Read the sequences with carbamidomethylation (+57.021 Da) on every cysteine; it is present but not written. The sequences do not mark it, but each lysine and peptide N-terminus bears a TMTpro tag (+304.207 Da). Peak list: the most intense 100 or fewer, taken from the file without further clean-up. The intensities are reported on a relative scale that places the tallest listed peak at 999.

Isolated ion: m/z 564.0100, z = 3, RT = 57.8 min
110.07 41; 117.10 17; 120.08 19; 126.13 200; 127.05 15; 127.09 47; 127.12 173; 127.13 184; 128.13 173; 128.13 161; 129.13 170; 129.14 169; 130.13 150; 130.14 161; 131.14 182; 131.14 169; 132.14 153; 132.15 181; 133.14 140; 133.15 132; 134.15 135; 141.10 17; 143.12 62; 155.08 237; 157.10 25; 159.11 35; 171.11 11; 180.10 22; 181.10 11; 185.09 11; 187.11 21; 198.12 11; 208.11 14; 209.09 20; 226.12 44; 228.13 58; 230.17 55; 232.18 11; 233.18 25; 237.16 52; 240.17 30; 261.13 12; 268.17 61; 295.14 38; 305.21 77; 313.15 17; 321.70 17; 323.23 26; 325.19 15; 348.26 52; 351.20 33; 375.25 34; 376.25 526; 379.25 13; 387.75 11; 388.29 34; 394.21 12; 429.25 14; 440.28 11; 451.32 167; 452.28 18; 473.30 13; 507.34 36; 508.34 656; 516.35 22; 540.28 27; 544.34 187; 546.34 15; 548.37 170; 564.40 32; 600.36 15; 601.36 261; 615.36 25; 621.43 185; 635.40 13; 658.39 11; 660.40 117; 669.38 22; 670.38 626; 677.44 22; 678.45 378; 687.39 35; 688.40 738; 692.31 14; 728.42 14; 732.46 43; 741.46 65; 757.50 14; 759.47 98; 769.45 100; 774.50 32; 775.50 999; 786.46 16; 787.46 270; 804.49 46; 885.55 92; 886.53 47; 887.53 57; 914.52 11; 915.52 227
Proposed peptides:
#1 APAGSVQPGLGK [secure]
PTMs: only the fixed ones | Elemental formula: C63[13C]14H130N16[15N]4O21 | Calculated monoisotopic mass: 1689.0070 Da | Precursor mass error: +0.7 ppm | Explained intensity: 87% | Backbone bonds with an ion: 11 of 11 | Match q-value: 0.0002 | Order not fixed by the main ion series: none
Peaks accounted for: tag reporter at 126.13, int(PG-CO) at 127.09, tag reporter at 127.12, tag reporter at 127.13, tag reporter at 128.13, tag reporter at 128.13, tag reporter at 129.13, tag reporter at 129.14, tag reporter at 130.13, tag reporter at 130.14, tag reporter at 131.14, tag reporter at 131.14, tag reporter at 132.14, tag reporter at 132.15, tag reporter at 133.14, tag reporter at 133.15, tag reporter at 134.15, int(GL-CO) at 143.12, int(PG) at 155.08, int(SV-CO) at 159.11, int(GL) at 171.11, int(SV) at 187.11, int(QP-CO) at 198.12, int(QP) at 226.12, int(VQ) at 228.13, int(PGL) at 268.17, whole tag at 305.21, int(PAGS) at 313.15, int(VQP) at 325.19, a1 at 348.26, b1 at 376.25, y1 at 451.32, y6 2+ at 452.28, b2 at 473.30, y2 at 508.34, a3 at 516.35, int(PAGSVQ) at 540.28, b3 at 544.34, y10-H2O 2+ at 600.36, b4 at 601.36, y3 at 621.43, a5 at 660.40, b5-H2O at 670.38, y4 at 678.45, b5 at 688.40, a6 at 759.47, b6-H2O at 769.45, y5 at 775.50, b6 at 787.46, y6-NH3 at 886.53, a7 at 887.53, b7 at 915.52

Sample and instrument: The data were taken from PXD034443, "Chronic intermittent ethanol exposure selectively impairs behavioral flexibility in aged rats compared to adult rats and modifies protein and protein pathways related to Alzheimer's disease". Species of origin: Rattus norvegicus. The sample: material: hippocampus; time: young adult (8 weeks old at start); tmt mix: ethanol gavage and water gavage rats; fraction: 9. Cleavage enzyme: trypsin. MS instrument: Q Exactive HF.